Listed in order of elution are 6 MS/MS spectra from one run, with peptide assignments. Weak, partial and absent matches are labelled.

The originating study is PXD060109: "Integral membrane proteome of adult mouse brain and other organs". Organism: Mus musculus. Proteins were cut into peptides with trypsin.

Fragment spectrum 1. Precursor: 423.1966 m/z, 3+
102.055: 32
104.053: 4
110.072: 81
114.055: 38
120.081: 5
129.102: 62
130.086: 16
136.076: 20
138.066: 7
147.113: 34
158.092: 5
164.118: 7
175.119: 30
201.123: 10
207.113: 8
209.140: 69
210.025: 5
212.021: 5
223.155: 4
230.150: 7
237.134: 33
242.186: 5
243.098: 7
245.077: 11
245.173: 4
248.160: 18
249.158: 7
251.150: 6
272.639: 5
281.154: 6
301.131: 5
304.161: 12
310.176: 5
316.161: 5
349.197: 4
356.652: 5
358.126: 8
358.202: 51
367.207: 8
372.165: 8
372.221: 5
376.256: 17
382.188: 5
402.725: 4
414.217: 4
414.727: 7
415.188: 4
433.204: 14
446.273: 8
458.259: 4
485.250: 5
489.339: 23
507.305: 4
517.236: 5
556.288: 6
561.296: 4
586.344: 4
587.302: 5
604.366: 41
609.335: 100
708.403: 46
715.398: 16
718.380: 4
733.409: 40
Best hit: AYHLAC(+47.98)KEER
Reliability: likely
Measured neutral mass: 1266.568 Da
Peak identities:
102.055: 32 (imm(E))
104.053: 4 (?)
110.072: 81 (imm(H))
114.055: 38 (?)
120.081: 5 (?)
129.102: 62 (?)
130.086: 16 (?)
136.076: 20 (imm(Y))
138.066: 7 (?)
147.113: 34 (?)
158.092: 5 (y(1)-NH3)
164.118: 7 (?)
175.119: 30 (y(1))
201.123: 10 (?)
207.113: 8 (a(2))
209.140: 69 (?)
210.025: 5 (?)
212.021: 5 (?)
223.155: 4 (?)
230.150: 7 (?)
237.134: 33 (?)
242.186: 5 (?)
243.098: 7 (?)
245.077: 11 (?)
245.173: 4 (?)
248.160: 18 (?)
249.158: 7 (?)
251.150: 6 (?)
272.639: 5 (y(4)-NH3++)
281.154: 6 (y(4)++)
301.131: 5 (?)
304.161: 12 (y(2))
310.176: 5 (?)
316.161: 5 (?)
349.197: 4 (?)
356.652: 5 (y(5)++)
358.126: 8 (?)
358.202: 51 (?)
367.207: 8 (?)
372.165: 8 (b(3))
372.221: 5 (?)
376.256: 17 (?)
382.188: 5 (?)
402.725: 4 (?)
414.217: 4 (?)
414.727: 7 (?)
415.188: 4 (y(3)-H2O)
433.204: 14 (y(3))
446.273: 8 (?)
458.259: 4 (?)
485.250: 5 (b(4))
489.339: 23 (?)
507.305: 4 (?)
517.236: 5 (y(8)++)
556.288: 6 (b(5))
561.296: 4 (y(4))
586.344: 4 (?)
587.302: 5 (?)
604.366: 41 (?)
609.335: 100 (?)
708.403: 46 (?)
715.398: 16 (?)
718.380: 4 (?)
733.409: 40 (?)

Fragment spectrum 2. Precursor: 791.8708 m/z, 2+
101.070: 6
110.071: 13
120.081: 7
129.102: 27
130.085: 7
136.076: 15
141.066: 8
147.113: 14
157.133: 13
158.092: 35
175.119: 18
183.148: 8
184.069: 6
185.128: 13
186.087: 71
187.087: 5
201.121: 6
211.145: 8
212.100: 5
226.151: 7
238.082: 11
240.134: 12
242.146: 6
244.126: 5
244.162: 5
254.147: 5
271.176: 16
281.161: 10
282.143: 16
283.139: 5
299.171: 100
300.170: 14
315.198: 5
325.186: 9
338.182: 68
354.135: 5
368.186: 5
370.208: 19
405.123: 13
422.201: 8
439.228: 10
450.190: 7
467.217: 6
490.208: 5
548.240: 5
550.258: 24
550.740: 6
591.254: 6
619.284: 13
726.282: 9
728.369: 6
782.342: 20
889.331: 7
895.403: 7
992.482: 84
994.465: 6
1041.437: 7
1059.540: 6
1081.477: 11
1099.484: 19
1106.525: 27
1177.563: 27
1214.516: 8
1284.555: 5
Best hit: NALANPLYC(+57.02)P(+15.99)DYR
Reliability: toss-up
Other contenders: NALANP(+15.99)LYC(+57.02)PDYR (long shot)
The fragments leave the site open.
Measured neutral mass: 1581.727 Da
Peak identities (best match):
101.070: 6 (?)
110.071: 13 (?)
120.081: 7 (?)
129.102: 27 (?)
130.085: 7 (?)
136.076: 15 (imm(Y))
141.066: 8 (?)
147.113: 14 (?)
157.133: 13 (int AL-CO)
158.092: 35 (a(2))
175.119: 18 (y(1))
183.148: 8 (int PL-CO)
184.069: 6 (?)
185.128: 13 (int AL)
186.087: 71 (b(2))
187.087: 5 (?)
201.121: 6 (?)
211.145: 8 (int PL)
212.100: 5 (?)
226.151: 7 (?)
238.082: 11 (?)
240.134: 12 (?)
242.146: 6 (?)
244.126: 5 (?)
244.162: 5 (?)
254.147: 5 (?)
271.176: 16 (a(3))
281.161: 10 (b(3)-H2O)
282.143: 16 (b(3)-NH3)
283.139: 5 (int ANP)
299.171: 100 (b(3))
300.170: 14 (?)
315.198: 5 (?)
325.186: 9 (int NPL)
338.182: 68 (y(2))
354.135: 5 (?)
368.186: 5 (?)
370.208: 19 (b(4))
405.123: 13 (?)
422.201: 8 (?)
439.228: 10 (?)
450.190: 7 (?)
467.217: 6 (?)
490.208: 5 (?)
548.240: 5 (y(4)-H2O)
550.258: 24 (?)
550.740: 6 (?)
591.254: 6 (?)
619.284: 13 (?)
726.282: 9 (y(5))
728.369: 6 (?)
782.342: 20 (?)
889.331: 7 (?)
895.403: 7 (?)
992.482: 84 (?)
994.465: 6 (?)
1041.437: 7 (?)
1059.540: 6 (?)
1081.477: 11 (y(8)-H2O)
1099.484: 19 (y(8))
1106.525: 27 (?)
1177.563: 27 (?)
1214.516: 8 (?)
1284.555: 5 (y(10))

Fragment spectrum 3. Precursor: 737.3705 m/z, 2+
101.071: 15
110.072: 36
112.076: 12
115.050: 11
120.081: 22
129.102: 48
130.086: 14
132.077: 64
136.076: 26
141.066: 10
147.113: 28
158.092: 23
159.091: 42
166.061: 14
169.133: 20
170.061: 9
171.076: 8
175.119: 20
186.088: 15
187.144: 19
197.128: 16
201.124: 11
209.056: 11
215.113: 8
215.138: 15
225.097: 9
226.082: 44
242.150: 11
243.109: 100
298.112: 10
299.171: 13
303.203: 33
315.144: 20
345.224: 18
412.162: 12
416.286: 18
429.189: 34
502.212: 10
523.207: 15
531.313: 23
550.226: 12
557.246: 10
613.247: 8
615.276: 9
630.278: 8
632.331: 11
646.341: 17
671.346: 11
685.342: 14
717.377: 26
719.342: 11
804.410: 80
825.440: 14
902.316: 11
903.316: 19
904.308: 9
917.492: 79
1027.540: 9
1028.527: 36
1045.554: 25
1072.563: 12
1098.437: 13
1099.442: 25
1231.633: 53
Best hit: NQWQLSADDLK(+27.99)K
Reliability: very likely
Mods: formylation on K11; Monoisotopic mass: 1472.7260 Da; Matched intensity: 58%; Backbone bonds with an ion: 10 of 11; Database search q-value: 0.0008; From protein: 2',3'-cyclic-nucleotide 3'-phosphodiesterase (Cnp, P16330); Measured neutral mass: 1472.726 Da; Order taken from the database: N1-Q2
Peak identities:
101.071: 15 (imm(Q))
110.072: 36 (?)
112.076: 12 (?)
115.050: 11 (?)
120.081: 22 (?)
129.102: 48 (y(1)-H2O)
130.086: 14 (y(1)-NH3)
132.077: 64 (?)
136.076: 26 (?)
141.066: 10 (?)
147.113: 28 (y(1))
158.092: 23 (?)
159.091: 42 (imm(W))
166.061: 14 (?)
169.133: 20 (?)
170.061: 9 (?)
171.076: 8 (?)
175.119: 20 (?)
186.088: 15 (?)
187.144: 19 (?)
197.128: 16 (?)
201.124: 11 (int LS)
209.056: 11 (?)
215.113: 8 (a(2))
215.138: 15 (?)
225.097: 9 (b(2)-H2O)
226.082: 44 (b(2)-NH3)
242.150: 11 (int QL)
243.109: 100 (b(2))
298.112: 10 (?)
299.171: 13 (?)
303.203: 33 (y(2))
315.144: 20 (int QW)
345.224: 18 (?)
412.162: 12 (b(3)-NH3)
416.286: 18 (y(3))
429.189: 34 (b(3))
502.212: 10 (?)
523.207: 15 (?)
531.313: 23 (y(4))
550.226: 12 (?)
557.246: 10 (b(4))
613.247: 8 (?)
615.276: 9 (?)
630.278: 8 (?)
632.331: 11 (?)
646.341: 17 (y(5))
671.346: 11 (y(11)-H2O++)
685.342: 14 (?)
717.377: 26 (y(6))
719.342: 11 (?)
804.410: 80 (y(7))
825.440: 14 (?)
902.316: 11 (?)
903.316: 19 (?)
904.308: 9 (?)
917.492: 79 (y(8))
1027.540: 9 (y(9)-H2O)
1028.527: 36 (y(9)-NH3)
1045.554: 25 (y(9))
1072.563: 12 (?)
1098.437: 13 (?)
1099.442: 25 (?)
1231.633: 53 (y(10))

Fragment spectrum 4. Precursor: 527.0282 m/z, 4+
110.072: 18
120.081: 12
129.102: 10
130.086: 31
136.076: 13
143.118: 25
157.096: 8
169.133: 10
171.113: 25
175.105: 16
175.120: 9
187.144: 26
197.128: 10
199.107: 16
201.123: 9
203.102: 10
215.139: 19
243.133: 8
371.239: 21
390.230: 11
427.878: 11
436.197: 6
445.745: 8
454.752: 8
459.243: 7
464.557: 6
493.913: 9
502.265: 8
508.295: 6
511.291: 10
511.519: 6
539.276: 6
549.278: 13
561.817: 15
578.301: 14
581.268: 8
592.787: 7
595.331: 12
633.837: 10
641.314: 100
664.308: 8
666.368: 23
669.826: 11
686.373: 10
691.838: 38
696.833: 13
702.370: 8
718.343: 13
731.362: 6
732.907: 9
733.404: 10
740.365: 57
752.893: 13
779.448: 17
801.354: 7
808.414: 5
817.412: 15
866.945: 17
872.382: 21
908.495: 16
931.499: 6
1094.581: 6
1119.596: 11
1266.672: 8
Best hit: TTGIVETHFTFK(+57.02)NLHFR
Reliability: likely
Measured neutral mass: 2104.084 Da
Peak identities:
110.072: 18 (imm(H))
120.081: 12 (imm(F))
129.102: 10 (?)
130.086: 31 (?)
136.076: 13 (?)
143.118: 25 (?)
157.096: 8 (?)
169.133: 10 (?)
171.113: 25 (?)
175.105: 16 (a(2))
175.120: 9 (y(1))
187.144: 26 (?)
197.128: 10 (?)
199.107: 16 (?)
201.123: 9 (?)
203.102: 10 (b(2))
215.139: 19 (?)
243.133: 8 (?)
371.239: 21 (?)
390.230: 11 (?)
427.878: 11 (?)
436.197: 6 (?)
445.745: 8 (?)
454.752: 8 (?)
459.243: 7 (y(3))
464.557: 6 (?)
493.913: 9 (?)
502.265: 8 (y(11)+++)
508.295: 6 (?)
511.291: 10 (?)
511.519: 6 (?)
539.276: 6 (?)
549.278: 13 (?)
561.817: 15 (?)
578.301: 14 (y(13)+++)
581.268: 8 (?)
592.787: 7 (?)
595.331: 12 (?)
633.837: 10 (y(9)++)
641.314: 100 (?)
664.308: 8 (?)
666.368: 23 (?)
669.826: 11 (?)
686.373: 10 (y(5))
691.838: 38 (?)
696.833: 13 (?)
702.370: 8 (b(7))
718.343: 13 (?)
731.362: 6 (?)
732.907: 9 (?)
733.404: 10 (?)
740.365: 57 (?)
752.893: 13 (y(11)++)
779.448: 17 (?)
801.354: 7 (?)
808.414: 5 (y(12)-H2O++)
817.412: 15 (y(12)++)
866.945: 17 (y(13)++)
872.382: 21 (?)
908.495: 16 (?)
931.499: 6 (?)
1094.581: 6 (?)
1119.596: 11 (y(8))
1266.672: 8 (y(9))

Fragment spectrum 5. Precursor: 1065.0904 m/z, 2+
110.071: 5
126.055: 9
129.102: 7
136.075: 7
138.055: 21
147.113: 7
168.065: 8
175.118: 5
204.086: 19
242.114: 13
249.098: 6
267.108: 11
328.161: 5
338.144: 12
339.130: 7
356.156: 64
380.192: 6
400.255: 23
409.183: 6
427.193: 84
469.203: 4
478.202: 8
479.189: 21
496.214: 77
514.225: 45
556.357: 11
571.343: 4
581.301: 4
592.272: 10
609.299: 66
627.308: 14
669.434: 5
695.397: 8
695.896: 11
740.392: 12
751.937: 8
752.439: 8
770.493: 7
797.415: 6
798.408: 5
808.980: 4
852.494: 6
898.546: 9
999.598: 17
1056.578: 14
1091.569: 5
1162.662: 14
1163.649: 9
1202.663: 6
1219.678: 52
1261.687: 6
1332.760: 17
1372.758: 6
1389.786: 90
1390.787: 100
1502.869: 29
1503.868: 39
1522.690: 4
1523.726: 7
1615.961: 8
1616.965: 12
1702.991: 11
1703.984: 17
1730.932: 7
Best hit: (+27.99)-VNNASLIGLGYTQTLRPGVK
Reliability: very likely
Mods: formylation on the N-terminus; Monoisotopic mass: 2128.1641 Da; Matched intensity: 83%; Backbone bonds with an ion: 16 of 19; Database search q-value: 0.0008; From protein: Non-selective voltage-gated ion channel VDAC3 (Vdac3, Q60931); Measured neutral mass: 2128.166 Da; Order taken from the database: V1-N2, P17-V19
Peak identities:
110.071: 5 (?)
126.055: 9 (?)
129.102: 7 (y(1)-H2O)
136.075: 7 (imm(Y))
138.055: 21 (?)
147.113: 7 (y(1))
168.065: 8 (?)
175.118: 5 (?)
204.086: 19 (?)
242.114: 13 (b(2))
249.098: 6 (?)
267.108: 11 (?)
328.161: 5 (a(3))
338.144: 12 (b(3)-H2O)
339.130: 7 (b(3)-NH3)
356.156: 64 (b(3))
380.192: 6 (?)
400.255: 23 (y(4))
409.183: 6 (b(4)-H2O)
427.193: 84 (b(4))
469.203: 4 (?)
478.202: 8 (?)
479.189: 21 (?)
496.214: 77 (b(5)-H2O)
514.225: 45 (b(5))
556.357: 11 (y(5))
571.343: 4 (?)
581.301: 4 (?)
592.272: 10 (?)
609.299: 66 (b(6)-H2O)
627.308: 14 (b(6))
669.434: 5 (y(6))
695.397: 8 (y(13)++)
695.896: 11 (y(13)++ isotope)
740.392: 12 (b(7))
751.937: 8 (y(14)++)
752.439: 8 (y(14)++ isotope)
770.493: 7 (y(7))
797.415: 6 (b(8))
798.408: 5 (?)
808.980: 4 (?)
852.494: 6 (?)
898.546: 9 (y(8))
999.598: 17 (y(9))
1056.578: 14 (precursor-NH3++)
1091.569: 5 (?)
1162.662: 14 (y(10))
1163.649: 9 (?)
1202.663: 6 (y(11)-NH3)
1219.678: 52 (y(11))
1261.687: 6 (?)
1332.760: 17 (y(12))
1372.758: 6 (y(13)-NH3)
1389.786: 90 (y(13))
1390.787: 100 (y(13) isotope)
1502.869: 29 (y(14))
1503.868: 39 (y(14) isotope)
1522.690: 4 (?)
1523.726: 7 (?)
1615.961: 8 (y(15))
1616.965: 12 (y(15) isotope)
1702.991: 11 (y(16))
1703.984: 17 (y(16) isotope)
1730.932: 7 (?)

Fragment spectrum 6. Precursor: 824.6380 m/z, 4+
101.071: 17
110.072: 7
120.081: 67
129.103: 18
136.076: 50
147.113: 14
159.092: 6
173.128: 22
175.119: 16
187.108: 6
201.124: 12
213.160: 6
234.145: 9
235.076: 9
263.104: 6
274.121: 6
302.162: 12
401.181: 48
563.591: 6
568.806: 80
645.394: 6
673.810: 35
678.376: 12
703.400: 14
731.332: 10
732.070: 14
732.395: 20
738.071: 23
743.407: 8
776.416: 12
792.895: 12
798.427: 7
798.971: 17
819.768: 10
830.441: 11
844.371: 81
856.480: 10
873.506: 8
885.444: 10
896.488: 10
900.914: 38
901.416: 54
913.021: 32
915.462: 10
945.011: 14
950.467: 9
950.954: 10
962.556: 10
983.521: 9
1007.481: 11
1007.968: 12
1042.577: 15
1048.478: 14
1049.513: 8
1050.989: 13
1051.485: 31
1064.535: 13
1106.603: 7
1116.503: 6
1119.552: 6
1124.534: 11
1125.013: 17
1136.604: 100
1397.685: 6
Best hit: VSQGLN(+0.98)GDLYFSNVLPEDTREDYIC(+57.02)YAR
Reliability: long shot
Other contenders: VSQGLNGDLYFSN(+0.98)VLPEDTREDYIC(+57.02)YAR (long shot); VSQGLNGDLYFSNVLPEDTREDYIC(+57.02)YAR via the M+1 peak (long shot)
Measured neutral mass: 3294.523 Da
Peak identities (best match):
101.071: 17 (imm(Q))
110.072: 7 (?)
120.081: 67 (imm(F))
129.103: 18 (?)
136.076: 50 (imm(Y))
147.113: 14 (?)
159.092: 6 (?)
173.128: 22 (?)
175.119: 16 (y(1))
187.108: 6 (b(2))
201.124: 12 (?)
213.160: 6 (?)
234.145: 9 (?)
235.076: 9 (?)
263.104: 6 (?)
274.121: 6 (?)
302.162: 12 (?)
401.181: 48 (int RED)
563.591: 6 (?)
568.806: 80 (?)
645.394: 6 (?)
673.810: 35 (y(10)++)
678.376: 12 (?)
703.400: 14 (?)
731.332: 10 (y(11)++)
732.070: 14 (?)
732.395: 20 (?)
738.071: 23 (?)
743.407: 8 (?)
776.416: 12 (?)
792.895: 12 (?)
798.427: 7 (?)
798.971: 17 (?)
819.768: 10 (?)
830.441: 11 (?)
844.371: 81 (y(13)++)
856.480: 10 (?)
873.506: 8 (?)
885.444: 10 (b(9))
896.488: 10 (?)
900.914: 38 (y(14)++)
901.416: 54 (y(14)++ isotope)
913.021: 32 (?)
915.462: 10 (?)
945.011: 14 (?)
950.467: 9 (y(15)++)
950.954: 10 (?)
962.556: 10 (?)
983.521: 9 (?)
1007.481: 11 (y(16)++)
1007.968: 12 (?)
1042.577: 15 (?)
1048.478: 14 (b(10))
1049.513: 8 (?)
1050.989: 13 (y(17)++)
1051.485: 31 (y(17)++ isotope)
1064.535: 13 (?)
1106.603: 7 (?)
1116.503: 6 (?)
1119.552: 6 (?)
1124.534: 11 (y(18)++)
1125.013: 17 (?)
1136.604: 100 (?)
1397.685: 6 (?)